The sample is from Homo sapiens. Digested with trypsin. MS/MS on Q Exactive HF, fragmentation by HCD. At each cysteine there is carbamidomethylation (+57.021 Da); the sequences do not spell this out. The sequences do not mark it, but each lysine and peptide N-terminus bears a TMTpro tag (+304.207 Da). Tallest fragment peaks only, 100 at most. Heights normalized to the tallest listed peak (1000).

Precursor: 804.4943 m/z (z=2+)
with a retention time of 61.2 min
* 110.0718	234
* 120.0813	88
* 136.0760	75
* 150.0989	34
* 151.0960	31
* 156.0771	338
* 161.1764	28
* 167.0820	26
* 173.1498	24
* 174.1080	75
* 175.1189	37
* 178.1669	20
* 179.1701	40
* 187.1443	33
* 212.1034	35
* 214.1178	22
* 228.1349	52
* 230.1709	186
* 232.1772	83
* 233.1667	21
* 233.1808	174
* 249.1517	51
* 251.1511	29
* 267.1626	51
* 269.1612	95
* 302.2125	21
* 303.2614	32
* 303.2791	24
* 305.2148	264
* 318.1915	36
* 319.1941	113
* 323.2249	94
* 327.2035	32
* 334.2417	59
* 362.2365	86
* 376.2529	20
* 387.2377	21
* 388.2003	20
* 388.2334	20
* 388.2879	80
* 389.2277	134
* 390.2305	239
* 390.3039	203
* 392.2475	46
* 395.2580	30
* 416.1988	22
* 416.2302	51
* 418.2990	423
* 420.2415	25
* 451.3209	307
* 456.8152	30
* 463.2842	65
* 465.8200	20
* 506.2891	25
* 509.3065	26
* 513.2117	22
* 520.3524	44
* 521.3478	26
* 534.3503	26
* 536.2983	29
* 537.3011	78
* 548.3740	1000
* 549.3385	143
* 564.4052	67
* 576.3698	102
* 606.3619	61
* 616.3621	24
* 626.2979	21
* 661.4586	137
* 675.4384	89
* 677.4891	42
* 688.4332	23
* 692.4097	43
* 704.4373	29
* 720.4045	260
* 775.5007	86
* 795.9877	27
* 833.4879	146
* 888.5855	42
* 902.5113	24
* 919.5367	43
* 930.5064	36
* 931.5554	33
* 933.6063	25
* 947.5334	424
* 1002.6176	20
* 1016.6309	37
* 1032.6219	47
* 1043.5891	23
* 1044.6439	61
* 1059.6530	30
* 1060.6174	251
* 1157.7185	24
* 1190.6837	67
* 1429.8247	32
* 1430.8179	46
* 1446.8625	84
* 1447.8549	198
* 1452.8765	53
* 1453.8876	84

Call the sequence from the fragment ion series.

With m/z 804.4943 and charge 2+, the precursor has a neutral mass of 1606.974 Da.

y series, reading in from the C-terminus, initial value water plus a proton (19.018):
y1 451.3209: +432.3031 = K(+304.21)
y2 548.3740: +97.0531 = P
y3 661.4586: +113.0846 = L/I
y4 775.5007: +114.0421 = N
y5 888.5855: +113.0848 = L/I
y7 1059.6530: +171.0675 = a gap (could be G + N, in either order)
y8 1190.6837: +131.0307 = M
Final y -> MH+: 417.30 = L/I with the terminal +304.21

b-ion series, N-terminus onward, starting at 1.007 (a proton):
b1 418.2990: +417.2917 = L/I with the terminal +304.21
b2 549.3385: +131.0395 = M
b3 606.3619: +57.0234 = G
b4 720.4045: +114.0426 = N
b5 833.4879: +113.0834 = L/I
b6 947.5334: +114.0455 = N
b7 1060.6174: +113.0840 = L/I
Interval from the last b ion to the full peptide (MH+ less H2O): 529.35 = a gap (could be K(+304.21) + P, in either order)

We match the spectrum to IMGNLNLPK, calculated mass 1606.973 Da. Telling L from I takes more than these masses.

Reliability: firm
Marked peaks: y1 451.3209; y2 548.3740; y3 661.4586; y4 775.5007; y5 888.5855; y7 1059.6530; y8 1190.6837; b1 418.2990; b2 549.3385; b3 606.3619; b4 720.4045; b5 833.4879; b6 947.5334; b7 1060.6174; b6-NH3 930.5064; b7-NH3 1043.5891; a1 390.3039; a2 521.3478; a4 692.4097; a6 919.5367; a7 1032.6219; prec-NH3²⁺ 795.9877; NL internal 228.1349; MGNL internal 416.1988; tag ion 305.2148